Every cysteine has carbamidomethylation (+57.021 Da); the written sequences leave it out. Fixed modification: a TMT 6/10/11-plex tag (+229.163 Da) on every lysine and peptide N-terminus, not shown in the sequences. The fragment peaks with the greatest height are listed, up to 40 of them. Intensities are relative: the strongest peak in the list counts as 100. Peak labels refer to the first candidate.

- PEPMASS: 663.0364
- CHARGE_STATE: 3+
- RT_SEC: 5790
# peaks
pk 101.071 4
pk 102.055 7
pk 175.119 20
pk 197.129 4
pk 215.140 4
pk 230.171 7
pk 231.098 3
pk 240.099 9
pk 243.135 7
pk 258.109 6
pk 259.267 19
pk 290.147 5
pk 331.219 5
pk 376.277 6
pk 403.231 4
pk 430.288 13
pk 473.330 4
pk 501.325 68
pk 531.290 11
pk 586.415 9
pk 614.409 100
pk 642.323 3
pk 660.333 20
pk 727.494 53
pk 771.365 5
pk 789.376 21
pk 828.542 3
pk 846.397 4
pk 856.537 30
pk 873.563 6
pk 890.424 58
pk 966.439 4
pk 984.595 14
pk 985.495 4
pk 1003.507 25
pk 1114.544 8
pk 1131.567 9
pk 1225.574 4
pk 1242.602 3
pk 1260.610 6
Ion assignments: 175.119 = y1 +R; 290.147 = y2 +D; 403.231 = y3 +L; 531.290 = y4 +Q; 660.333 = y5 +E; 789.376 = y6 +E; 890.424 = y7 +T; 1003.507 = y8 +L; 1131.567 = y9 +Q; 1260.610 = y10 +E; 331.219 = b1 +T; 430.288 = b2 +V; 501.325 = b3 +A; 614.409 = b4 +I; 727.494 = b5 +L; 856.537 = b6 +E; 984.595 = b7 +Q; 642.323 = y5-H2O; 771.365 = y6-H2O; 985.495 = y8-H2O; 1114.544 = y9-NH3; 1242.602 = y10-H2O; 473.330 = a3; 586.415 = a4; 828.542 = a6; 197.129 = int LT-H2O; 215.140 = int LT; 231.098 = int TE; 240.099 = int EQ-H2O; 243.135 = int LE; 258.109 = int EQ; 101.071 = imm. Q; 102.055 = imm. E; 230.171 = cleaved tag
Ranked matches:
1. TVAILEQLTEEQLDR	0.99
Modified residues: only the fixed ones
Monoisotopic mass: 1986.0836 Da
Precursor mass error: +1.9 ppm
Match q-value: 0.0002
Source protein: Uncharacterized protein YjoA (yjoA, O34334)
Species: Bacillus subtilis

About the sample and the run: Source organism: Bacillus subtilis PY79. Conditions of this sample: strain: PY79; material: mature spores; extract: high pH reversed-phase peptide fraction; fraction: 2. Digest: trypsin. MS used: Orbitrap Fusion.